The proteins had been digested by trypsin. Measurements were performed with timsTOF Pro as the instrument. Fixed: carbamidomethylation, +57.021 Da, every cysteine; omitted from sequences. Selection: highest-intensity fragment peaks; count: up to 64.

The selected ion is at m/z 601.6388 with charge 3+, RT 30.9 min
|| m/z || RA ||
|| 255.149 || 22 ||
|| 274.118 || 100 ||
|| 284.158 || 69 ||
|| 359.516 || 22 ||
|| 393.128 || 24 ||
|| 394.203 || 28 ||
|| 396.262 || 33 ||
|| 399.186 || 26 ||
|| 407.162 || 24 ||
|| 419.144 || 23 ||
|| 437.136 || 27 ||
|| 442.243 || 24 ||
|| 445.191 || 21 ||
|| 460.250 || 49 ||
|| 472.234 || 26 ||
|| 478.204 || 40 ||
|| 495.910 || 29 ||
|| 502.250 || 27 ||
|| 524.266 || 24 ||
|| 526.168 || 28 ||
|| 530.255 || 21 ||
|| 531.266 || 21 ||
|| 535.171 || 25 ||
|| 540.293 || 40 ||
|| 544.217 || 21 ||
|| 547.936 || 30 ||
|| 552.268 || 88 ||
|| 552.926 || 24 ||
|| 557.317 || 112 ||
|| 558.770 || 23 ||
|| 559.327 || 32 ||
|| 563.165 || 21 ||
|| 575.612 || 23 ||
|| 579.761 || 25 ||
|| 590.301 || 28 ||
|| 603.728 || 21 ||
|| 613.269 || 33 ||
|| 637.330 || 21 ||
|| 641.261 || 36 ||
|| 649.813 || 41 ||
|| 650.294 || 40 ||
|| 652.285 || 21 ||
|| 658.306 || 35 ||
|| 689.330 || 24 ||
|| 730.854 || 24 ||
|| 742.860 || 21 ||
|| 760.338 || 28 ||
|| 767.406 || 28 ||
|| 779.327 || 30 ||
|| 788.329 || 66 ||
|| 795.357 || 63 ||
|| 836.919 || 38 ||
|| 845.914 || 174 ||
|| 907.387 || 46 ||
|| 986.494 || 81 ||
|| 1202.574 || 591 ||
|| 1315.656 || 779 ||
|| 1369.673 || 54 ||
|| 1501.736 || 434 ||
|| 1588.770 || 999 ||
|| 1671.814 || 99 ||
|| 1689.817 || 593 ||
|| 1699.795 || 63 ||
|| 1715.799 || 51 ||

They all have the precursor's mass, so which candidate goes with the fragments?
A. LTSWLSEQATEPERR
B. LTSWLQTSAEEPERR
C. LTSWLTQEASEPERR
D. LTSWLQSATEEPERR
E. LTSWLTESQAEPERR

The answer is A.

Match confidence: very high, 99%
Interpreted peaks: y4 557.32, y6^2 394.20, y8 986.49, y10 1202.57, y11 1315.66, y12 1501.74, y13 1588.77, y14 1689.82, y4-17 540.29, y11-17^2 649.81, y12-17^2 742.86, y14-18 1671.81, b3-18 284.16, internal SW 274.12, internal ATEP 399.19